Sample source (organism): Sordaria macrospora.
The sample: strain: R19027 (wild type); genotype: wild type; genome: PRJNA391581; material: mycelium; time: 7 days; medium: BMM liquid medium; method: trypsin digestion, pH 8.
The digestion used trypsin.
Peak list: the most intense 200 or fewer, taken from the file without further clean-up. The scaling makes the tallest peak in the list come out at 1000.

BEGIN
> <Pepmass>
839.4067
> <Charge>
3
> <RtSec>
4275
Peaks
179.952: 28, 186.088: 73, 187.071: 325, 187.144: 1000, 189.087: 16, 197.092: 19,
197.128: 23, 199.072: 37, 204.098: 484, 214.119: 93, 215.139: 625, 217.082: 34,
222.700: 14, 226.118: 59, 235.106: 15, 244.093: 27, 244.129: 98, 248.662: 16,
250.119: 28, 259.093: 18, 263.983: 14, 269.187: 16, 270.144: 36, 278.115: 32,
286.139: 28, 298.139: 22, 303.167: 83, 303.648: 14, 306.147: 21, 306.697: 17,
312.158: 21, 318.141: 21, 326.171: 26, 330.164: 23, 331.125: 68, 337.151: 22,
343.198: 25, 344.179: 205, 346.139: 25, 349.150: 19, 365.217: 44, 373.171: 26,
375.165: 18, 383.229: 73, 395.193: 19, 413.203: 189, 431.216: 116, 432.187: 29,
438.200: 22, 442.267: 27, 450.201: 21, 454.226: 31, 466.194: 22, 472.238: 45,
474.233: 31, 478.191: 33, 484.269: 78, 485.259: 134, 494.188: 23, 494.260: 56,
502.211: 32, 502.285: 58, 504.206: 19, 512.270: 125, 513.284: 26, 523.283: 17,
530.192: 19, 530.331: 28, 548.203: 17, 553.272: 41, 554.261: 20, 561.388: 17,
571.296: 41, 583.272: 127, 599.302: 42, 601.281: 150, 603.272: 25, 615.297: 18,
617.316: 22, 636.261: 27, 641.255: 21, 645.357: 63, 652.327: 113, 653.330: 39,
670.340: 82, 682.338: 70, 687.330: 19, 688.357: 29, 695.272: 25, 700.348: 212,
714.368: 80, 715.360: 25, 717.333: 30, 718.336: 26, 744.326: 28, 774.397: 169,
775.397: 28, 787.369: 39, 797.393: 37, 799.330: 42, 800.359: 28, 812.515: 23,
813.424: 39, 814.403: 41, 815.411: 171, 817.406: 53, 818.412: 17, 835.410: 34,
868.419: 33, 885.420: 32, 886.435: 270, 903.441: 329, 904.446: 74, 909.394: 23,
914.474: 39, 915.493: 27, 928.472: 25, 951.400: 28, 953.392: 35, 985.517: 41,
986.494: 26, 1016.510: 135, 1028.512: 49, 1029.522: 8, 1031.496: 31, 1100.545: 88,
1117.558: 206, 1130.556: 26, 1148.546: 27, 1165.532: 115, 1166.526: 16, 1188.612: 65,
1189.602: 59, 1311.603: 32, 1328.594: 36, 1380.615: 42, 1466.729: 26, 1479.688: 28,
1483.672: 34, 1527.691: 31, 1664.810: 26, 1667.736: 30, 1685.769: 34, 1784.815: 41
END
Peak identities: a2+ 187.144, b2-H2O+ 197.128, b2+ 215.139, b3-H2O+ 326.171, b3+ 344.179, y7++ 472.238, b5-H2O+ 583.272, b5+ 601.281, b6+ 714.368, b7+ 813.424, b11-NH3+ 1328.594, y13-H2O+ 1685.769, y14-H2O+ 1784.815
First choice: TLEEQIVQM(+15.99)EQDLKDYENFK
Estimated confidence: 0.80